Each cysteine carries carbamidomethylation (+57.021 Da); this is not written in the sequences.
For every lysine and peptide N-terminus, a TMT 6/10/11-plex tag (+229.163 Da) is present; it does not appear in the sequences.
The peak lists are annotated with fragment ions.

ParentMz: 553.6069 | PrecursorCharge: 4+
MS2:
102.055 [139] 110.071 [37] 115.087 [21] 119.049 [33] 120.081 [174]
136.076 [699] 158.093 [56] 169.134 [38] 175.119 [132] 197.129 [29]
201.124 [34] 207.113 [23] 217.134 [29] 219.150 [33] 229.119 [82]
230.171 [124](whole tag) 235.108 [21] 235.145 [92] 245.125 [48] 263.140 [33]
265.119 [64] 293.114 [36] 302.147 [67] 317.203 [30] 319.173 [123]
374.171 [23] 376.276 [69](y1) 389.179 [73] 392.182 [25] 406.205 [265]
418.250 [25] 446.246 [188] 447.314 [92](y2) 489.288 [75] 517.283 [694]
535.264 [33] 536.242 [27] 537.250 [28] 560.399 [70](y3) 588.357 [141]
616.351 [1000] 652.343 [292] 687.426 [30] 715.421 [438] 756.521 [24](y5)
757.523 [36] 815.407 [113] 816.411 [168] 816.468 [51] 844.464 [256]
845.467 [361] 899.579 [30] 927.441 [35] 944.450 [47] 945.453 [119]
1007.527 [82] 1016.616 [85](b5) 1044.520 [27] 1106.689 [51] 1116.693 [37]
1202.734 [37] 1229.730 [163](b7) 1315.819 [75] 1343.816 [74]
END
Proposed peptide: NLDSKVNIIPVIAK (prob. 90%)
Theoretical neutral mass: 2210.3971 Da | Intensity explained: 8% | Backbone bonds with an ion: 6 of 13 | Organism: Homo sapiens | Observed mass: 2210.398 Da | Residues the ladder does not order: N1-K5, V6-N7, P10-V11

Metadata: The analysed material came from Homo sapiens. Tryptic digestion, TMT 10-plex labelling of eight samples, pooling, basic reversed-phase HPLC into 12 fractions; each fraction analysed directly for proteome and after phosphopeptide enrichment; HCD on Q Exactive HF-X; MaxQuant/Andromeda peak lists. The protease used was trypsin. The mass spectrometer used for acquisition was Q Exactive HF-X. Fragment m/z values are singly charged equivalents where a charge could be assigned, and as recorded otherwise.